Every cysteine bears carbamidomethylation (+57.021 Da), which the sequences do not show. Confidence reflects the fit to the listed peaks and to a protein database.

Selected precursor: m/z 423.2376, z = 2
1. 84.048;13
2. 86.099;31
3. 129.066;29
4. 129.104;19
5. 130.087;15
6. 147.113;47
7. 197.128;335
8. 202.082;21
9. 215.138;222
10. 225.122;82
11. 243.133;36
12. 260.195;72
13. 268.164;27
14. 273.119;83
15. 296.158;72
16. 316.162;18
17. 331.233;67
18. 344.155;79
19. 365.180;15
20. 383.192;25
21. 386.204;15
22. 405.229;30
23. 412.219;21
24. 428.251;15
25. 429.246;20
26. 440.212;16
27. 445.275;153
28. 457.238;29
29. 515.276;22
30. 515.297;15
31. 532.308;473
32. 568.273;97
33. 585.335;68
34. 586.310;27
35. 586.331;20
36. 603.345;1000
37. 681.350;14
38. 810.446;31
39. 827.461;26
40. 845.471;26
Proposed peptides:
- EIASNALK - 0.99
Modified residues: none
Elemental formula: C36H64N10O13
Precursor error: -5.7 ppm
Bond coverage: 6 of 7
Protein match: Signal recognition particle protein (ffh, P56005)
Organism: Helicobacter pylori
Neutral mass: 844.461 Da
Residues whose order the peaks leave open: E1-I2
Identified fragments: y1 at 147.113, y2 at 260.195, y3 at 331.233, y4 at 445.275, y5 at 532.308, y6 at 603.345, b2 at 243.133, y1-18 at 129.104, y1-17 at 130.087, y4-17 at 428.251, y5-17 at 515.276, y6-18 at 585.335, y6-17 at 586.310, b2-18 at 225.122, b3-18 at 296.158, b4-18 at 383.192, b6-18 at 568.273, b7-18 at 681.350, a2 at 215.138, precursor at 845.471, internal SN at 202.082, internal ASN at 273.119, internal ASNA at 344.155, internal IASN at 386.204

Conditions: Sample details: organism: Helicobacter pylori. Protease used: trypsin.